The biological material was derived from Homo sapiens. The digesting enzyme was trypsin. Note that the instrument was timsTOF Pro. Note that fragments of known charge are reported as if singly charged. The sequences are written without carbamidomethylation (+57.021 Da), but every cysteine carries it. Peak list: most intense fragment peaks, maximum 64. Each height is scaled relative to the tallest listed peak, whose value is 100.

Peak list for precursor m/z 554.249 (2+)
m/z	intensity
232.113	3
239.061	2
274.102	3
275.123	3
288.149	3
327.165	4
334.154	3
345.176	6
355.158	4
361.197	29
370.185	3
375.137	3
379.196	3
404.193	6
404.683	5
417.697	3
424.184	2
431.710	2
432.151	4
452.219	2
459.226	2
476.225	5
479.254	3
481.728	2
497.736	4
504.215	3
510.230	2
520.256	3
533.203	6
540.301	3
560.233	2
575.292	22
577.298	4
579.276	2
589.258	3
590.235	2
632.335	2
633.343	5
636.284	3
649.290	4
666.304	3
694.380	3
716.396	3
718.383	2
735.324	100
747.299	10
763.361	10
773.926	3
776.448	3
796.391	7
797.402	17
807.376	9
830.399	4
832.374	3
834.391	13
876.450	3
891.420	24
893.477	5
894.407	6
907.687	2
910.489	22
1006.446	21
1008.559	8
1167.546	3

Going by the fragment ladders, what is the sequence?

At charge 2+, a precursor m/z of 554.249 gives a neutral mass of 1106.483 Da.

y series from the C-terminal end, starting value H2O + H+ (19.018):
y2 361.197: +342.179 = a gap that may be R + W (this step gives no order)
y3 476.225: +115.028 = D
y4 575.292: +99.067 = V
y5 735.324: +160.032 = C(+57.02)
y6 834.391: +99.067 = V
y7 891.420: +57.029 = G
y8 1006.446: +115.026 = a mass that would fit D
Remainder from the last y ion to MH+: 101.04 = T

b ladder (N-terminus first), start = proton (1.007):
b 274.102: +273.095 = a gap that may be C(+57.02) + L/I, or S + W (this step gives no order)
b 533.203: +259.101 = a gap that may be C(+57.02) + V, or M + Q (this step gives no order)
b 747.299: +214.096 = a gap that may be D + V (this step gives no order)
Remainder from the last b ion to MH+ minus water: 342.18 = a gap that may be R + W (this step gives no order)

Putting the steps together: T[gap 115.026]GVCVD[gap 342.179]. This is not a full sequence.

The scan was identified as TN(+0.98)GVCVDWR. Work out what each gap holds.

Gap 115.026 -> N(+0.98) (115.027)
Gap 342.179 -> WR (342.180)
Whole peptide: calculated 1106.481 Da, measured 1106.483.

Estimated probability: 99%
Interpreted peaks:
* 735.324 = y5
* 361.197 = y2
* 891.420 = y7
* 575.292 = y4
* 1006.446 = y8
* 834.391 = y6
* 747.299 = b7
* 533.203 = b5
* 476.225 = y3
* 355.158 = b4-18
* 432.151 = internal N(+0.98)GVC
* 288.149 = y4^2+
* 274.102 = b3
* 417.697 = y6^2+